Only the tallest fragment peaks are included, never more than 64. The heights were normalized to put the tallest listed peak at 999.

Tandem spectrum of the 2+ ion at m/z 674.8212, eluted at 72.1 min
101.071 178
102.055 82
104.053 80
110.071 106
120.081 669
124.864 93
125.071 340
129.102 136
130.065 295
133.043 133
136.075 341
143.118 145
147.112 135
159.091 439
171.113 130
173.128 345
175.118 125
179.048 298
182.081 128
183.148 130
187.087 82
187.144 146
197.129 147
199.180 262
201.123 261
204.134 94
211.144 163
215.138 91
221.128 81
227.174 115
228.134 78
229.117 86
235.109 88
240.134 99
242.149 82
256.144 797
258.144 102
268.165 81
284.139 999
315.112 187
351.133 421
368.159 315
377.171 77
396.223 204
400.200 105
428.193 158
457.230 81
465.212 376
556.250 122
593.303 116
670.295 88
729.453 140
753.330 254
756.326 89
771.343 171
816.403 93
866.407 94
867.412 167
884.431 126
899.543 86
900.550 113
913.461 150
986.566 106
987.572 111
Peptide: C(cam)PGLQNTIPWY
P(correct): 99%
Modified residues: carbamidomethylation on C1; Elemental formula: C62H89N15O17S; Precursor mass error: -0.2 ppm; Bond coverage: 8 of 10; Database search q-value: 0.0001; Protein: IgGFc-binding protein (FCGBP, Q9Y6R7); Neutral mass: 1347.628 Da; Peptide ends: one end was not made by the enzyme; Order not shown by the fragments: C1-G3
Annotation: 101.071 = immonium Q | 133.043 = a1 | 136.075 = immonium Y | 159.091 = immonium W | 182.081 = y1 | 268.165 = PGL internal | 315.112 = b3 | 368.159 = y2 | 396.223 = PGLQ internal | 400.200 = a4 | 428.193 = b4 | 465.212 = y3 | 556.250 = b5 | 670.295 = b6 | 753.330 = b7-H2O | 771.343 = b7 | 866.407 = b8-H2O | 884.431 = b8

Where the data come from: organism=Homo sapiens. Recorded for this sample: material: saliva. Digest: trypsin. The spectra come from Q Exactive, and fragmentation was by HCD.